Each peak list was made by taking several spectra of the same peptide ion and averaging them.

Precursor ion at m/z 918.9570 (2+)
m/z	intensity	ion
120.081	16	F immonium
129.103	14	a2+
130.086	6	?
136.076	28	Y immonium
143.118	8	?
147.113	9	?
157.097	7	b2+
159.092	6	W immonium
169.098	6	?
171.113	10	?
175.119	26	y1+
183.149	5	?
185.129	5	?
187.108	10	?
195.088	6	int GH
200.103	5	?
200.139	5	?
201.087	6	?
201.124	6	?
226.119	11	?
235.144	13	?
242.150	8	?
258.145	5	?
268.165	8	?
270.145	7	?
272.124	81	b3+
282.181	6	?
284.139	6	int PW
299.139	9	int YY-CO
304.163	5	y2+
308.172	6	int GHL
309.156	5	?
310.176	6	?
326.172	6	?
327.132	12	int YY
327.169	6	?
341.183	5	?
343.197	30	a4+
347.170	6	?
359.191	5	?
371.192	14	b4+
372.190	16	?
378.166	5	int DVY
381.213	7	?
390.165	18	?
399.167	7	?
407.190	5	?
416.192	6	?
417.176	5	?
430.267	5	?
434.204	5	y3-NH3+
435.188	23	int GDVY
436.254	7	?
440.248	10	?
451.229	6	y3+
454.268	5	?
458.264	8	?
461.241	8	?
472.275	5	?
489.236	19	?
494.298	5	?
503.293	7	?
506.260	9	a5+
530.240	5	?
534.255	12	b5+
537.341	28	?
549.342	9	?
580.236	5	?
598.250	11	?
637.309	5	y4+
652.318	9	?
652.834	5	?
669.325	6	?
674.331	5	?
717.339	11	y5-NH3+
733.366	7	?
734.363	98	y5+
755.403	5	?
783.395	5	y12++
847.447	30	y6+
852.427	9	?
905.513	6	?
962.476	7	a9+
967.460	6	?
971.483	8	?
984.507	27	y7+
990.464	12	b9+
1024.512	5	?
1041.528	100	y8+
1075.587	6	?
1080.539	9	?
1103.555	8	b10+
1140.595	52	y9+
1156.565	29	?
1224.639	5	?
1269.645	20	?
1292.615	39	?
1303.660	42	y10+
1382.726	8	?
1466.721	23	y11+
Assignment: VGDVYYVGHLPWFER, 99%
Elemental formula: C89H121N21O22; Calculated mass: 1835.8995 Da; Protein match: Cyclic di-GMP-binding protein (bcsB, P37652); Protein positions: 721-735; Protein's organism: Escherichia coli

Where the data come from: Derived from Escherichia coli. The spectra were recorded with HCD fragmentation.